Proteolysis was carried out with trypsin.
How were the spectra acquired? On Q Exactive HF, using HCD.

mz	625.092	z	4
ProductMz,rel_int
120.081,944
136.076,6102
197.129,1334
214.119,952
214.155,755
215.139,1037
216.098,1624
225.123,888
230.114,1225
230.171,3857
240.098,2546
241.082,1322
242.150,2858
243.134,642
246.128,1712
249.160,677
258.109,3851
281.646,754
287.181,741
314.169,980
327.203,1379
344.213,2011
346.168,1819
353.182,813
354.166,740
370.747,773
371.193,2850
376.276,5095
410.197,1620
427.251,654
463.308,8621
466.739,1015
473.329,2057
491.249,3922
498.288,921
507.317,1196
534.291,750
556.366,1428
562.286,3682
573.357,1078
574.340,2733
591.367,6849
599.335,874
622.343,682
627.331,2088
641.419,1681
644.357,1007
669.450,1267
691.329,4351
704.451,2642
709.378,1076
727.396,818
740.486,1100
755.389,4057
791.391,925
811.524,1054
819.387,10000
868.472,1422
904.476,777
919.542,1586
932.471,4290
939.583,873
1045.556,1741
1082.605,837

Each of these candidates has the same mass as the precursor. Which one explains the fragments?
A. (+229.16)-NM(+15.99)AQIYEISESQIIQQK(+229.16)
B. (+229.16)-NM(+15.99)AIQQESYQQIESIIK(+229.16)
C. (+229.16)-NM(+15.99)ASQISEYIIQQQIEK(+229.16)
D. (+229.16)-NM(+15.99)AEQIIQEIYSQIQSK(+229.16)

D.

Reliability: 0.99
Annotated peaks: {"imm(Y)": 136.076, "internal QI-CO": 214.155, "internal EI-CO": 215.139, "internal SQ": 216.098, "internal EI-H2O": 225.123, "internal EQ-CO": 230.114, "whole tag": 230.171, "internal EQ-H2O": 240.098, "internal QI": 242.150, "internal EI": 243.134, "internal EQ": 258.109, "y3-H2O^2+": 287.181, "b1": 344.213, "internal EQI-H2O": 353.182, "internal EQI": 371.193, "y1": 376.276, "b2-CH4SO": 427.251, "y2": 463.308, "b2": 491.249, "b3-CH4SO": 498.288, "a3": 534.291, "b3": 562.286, "y3-H2O": 573.357, "y3-NH3": 574.340, "y3": 591.367, "b4-CH4SO": 627.331, "b4": 691.329, "y4": 704.451, "b5-CH4SO": 755.389, "a5": 791.391, "b5": 819.387, "b6-CH4SO": 868.472, "a6": 904.476, "y6": 919.542, "b6": 932.471, "b7": 1045.556, "y7": 1082.605}